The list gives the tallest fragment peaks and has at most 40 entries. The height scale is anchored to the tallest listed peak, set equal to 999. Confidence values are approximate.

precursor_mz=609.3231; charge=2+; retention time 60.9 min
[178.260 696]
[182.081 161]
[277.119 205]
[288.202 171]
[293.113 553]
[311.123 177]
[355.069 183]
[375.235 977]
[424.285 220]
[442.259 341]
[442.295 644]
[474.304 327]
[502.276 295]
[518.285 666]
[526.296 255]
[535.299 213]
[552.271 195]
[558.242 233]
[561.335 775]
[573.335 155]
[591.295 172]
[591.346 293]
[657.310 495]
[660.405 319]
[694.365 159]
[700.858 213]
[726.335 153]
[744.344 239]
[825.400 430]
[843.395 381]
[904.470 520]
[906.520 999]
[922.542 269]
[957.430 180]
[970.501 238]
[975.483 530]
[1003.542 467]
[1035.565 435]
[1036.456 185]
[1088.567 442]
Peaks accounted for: 288.202 (y2) | 375.235 (y3) | 474.304 (y4) | 561.335 (y5) | 660.405 (y6) | 904.470 (y8) | 1003.542 (y9) | 502.276 (y9(2+)) | 558.242 (b5) | 657.310 (b6) | 744.344 (b7) | 726.335 (b7-H2O) | 825.400 (b8-H2O)
Match: DVVDEVSVSLR
Estimated confidence: 0.99
Competing matches: none in contention
Modified residues: none; Precursor error: +1.4 ppm; Bond coverage: 7 of 10; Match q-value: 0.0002; Protein's organism: Homo sapiens; Precursor neutral mass: 1216.632 Da
Probably co-isolated: VFQYRLVEY (2+, m/z 608.82): 182.081 (y1) | 311.123 (y2) | 694.365 (b5) | 906.520 (b7) | 970.501 (y7) | 1035.565 (b8)

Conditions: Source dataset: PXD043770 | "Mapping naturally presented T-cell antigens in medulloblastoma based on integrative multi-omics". Sample species: Homo sapiens. Experimental condition: material: brain tumor tissue; clinical group: medulloblastoma; extract: HLA class I immunoprecipitation (W6/32). The workflow contained no protease digestion step. Acquisition: CID on Orbitrap Fusion Lumos.